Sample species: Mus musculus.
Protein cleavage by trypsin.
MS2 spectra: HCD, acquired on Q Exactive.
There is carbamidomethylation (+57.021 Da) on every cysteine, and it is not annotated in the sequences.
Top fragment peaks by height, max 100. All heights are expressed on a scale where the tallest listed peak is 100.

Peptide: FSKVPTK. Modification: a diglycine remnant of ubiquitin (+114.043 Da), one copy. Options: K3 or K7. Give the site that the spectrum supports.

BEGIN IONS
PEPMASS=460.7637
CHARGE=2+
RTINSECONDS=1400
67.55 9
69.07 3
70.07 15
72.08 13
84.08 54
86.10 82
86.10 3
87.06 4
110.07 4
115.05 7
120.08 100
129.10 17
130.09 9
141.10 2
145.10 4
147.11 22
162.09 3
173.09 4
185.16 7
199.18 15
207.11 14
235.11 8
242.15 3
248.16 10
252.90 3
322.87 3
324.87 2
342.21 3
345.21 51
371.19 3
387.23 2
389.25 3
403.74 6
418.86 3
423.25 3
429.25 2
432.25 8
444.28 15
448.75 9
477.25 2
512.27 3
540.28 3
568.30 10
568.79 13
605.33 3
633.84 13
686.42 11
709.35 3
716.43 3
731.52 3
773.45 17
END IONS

Localization to K3 is in line with y1 at 147.11, y3 at 345.21 and y4 at 444.28; localization to K7 is not. Site = K3; peptide = FSK[GG]VPTK.

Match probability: 99%
Ions assigned: y1 147.11, y2 248.16, y3 345.21, y4 444.28, y5 686.42, y6 773.45, y6^2 387.23, b2 235.11, b3 477.25, y1-H2O 129.10, y1-NH3 130.09, a2 207.11, int K[GG]V 342.21, int SK[GG]V 429.25, immonium P 70.07, immonium V 72.08, immonium K-NH3 84.08, immonium F 120.08